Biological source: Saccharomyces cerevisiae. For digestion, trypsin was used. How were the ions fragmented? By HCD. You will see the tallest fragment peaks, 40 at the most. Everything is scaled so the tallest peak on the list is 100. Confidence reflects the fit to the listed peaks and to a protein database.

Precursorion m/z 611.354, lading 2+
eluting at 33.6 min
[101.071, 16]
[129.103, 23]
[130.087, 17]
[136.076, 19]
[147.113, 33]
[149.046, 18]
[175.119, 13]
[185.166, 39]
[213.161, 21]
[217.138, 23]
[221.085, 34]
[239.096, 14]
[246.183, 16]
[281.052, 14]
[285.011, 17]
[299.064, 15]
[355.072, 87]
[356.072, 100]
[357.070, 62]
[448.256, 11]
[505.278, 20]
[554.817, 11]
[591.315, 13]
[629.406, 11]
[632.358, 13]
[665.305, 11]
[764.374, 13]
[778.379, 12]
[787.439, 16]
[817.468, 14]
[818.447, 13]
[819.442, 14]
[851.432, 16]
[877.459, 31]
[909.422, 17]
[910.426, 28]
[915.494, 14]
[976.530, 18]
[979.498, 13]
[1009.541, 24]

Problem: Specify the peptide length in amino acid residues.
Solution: 13 residues.

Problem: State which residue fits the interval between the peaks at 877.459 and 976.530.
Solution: A residue mass of 99.068, that of valine (V), matches the observed gap of 99.071.

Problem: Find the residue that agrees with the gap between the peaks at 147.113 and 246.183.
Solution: Observed difference: 99.070. Matching residue: valine (V). Residue mass: 99.068.

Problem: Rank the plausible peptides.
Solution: LVGGHEGAGVVVK, 0.99

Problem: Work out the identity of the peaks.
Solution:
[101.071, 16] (unassigned)
[129.103, 23] (y1-H2O)
[130.087, 17] (y1-NH3)
[136.076, 19] (unassigned)
[147.113, 33] (y1)
[149.046, 18] (unassigned)
[175.119, 13] (unassigned)
[185.166, 39] (a2)
[213.161, 21] (b2)
[217.138, 23] (unassigned)
[221.085, 34] (unassigned)
[239.096, 14] (unassigned)
[246.183, 16] (y2)
[281.052, 14] (unassigned)
[285.011, 17] (unassigned)
[299.064, 15] (unassigned)
[355.072, 87] (unassigned)
[356.072, 100] (unassigned)
[357.070, 62] (unassigned)
[448.256, 11] (y9^2+)
[505.278, 20] (y11^2+)
[554.817, 11] (y12^2+)
[591.315, 13] (unassigned)
[629.406, 11] (y7)
[632.358, 13] (unassigned)
[665.305, 11] (unassigned)
[764.374, 13] (unassigned)
[778.379, 12] (unassigned)
[787.439, 16] (unassigned)
[817.468, 14] (unassigned)
[818.447, 13] (unassigned)
[819.442, 14] (unassigned)
[851.432, 16] (unassigned)
[877.459, 31] (b10)
[909.422, 17] (unassigned)
[910.426, 28] (unassigned)
[915.494, 14] (unassigned)
[976.530, 18] (b11)
[979.498, 13] (unassigned)
[1009.541, 24] (y11)

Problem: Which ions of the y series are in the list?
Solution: y1, y2, y7, y9, y11 and y12.